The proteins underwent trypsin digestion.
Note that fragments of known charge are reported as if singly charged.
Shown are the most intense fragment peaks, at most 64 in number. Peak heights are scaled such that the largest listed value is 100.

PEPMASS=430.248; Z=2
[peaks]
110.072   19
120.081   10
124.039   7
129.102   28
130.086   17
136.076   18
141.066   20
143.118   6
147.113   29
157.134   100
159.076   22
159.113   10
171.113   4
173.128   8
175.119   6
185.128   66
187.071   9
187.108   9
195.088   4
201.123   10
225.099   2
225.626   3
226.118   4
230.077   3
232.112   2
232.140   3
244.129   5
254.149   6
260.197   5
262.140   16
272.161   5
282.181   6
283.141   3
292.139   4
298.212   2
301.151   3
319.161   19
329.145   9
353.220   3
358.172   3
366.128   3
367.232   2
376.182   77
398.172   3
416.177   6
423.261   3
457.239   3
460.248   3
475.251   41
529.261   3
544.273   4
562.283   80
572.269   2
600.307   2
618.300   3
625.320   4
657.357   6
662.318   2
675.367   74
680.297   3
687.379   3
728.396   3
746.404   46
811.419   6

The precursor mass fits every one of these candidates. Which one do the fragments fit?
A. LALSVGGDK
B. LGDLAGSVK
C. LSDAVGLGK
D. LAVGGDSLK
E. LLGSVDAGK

It is A, LALSVGGDK. Looking at matched b and y ions, we get 10 for A, 3 for B, 3 for C, 6 for D and 2 for E.

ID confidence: very strong
Assignments:
- y1-H2O+, 129.102
- y1-NH3+, 130.086
- y1+, 147.113
- a2+, 157.134
- int(SV-CO), 159.113
- int(LS-CO), 173.128
- b2+, 185.128
- int(SV), 187.108
- int(LS), 201.123
- int(GGD), 230.077
- y2-H2O+, 244.129
- int(ALS-H2O), 254.149
- y2+, 262.140
- int(ALS), 272.161
- b3+, 298.212
- y3-H2O+, 301.151
- y3+, 319.161
- int(VGGD), 329.145
- y4-H2O+, 358.172
- b4-H2O+, 367.232
- y4+, 376.182
- y5-H2O+, 457.239
- y5+, 475.251
- y6-H2O+, 544.273
- y6+, 562.283
- y7-H2O+, 657.357
- y7+, 675.367
- y8-H2O+, 728.396
- y8+, 746.404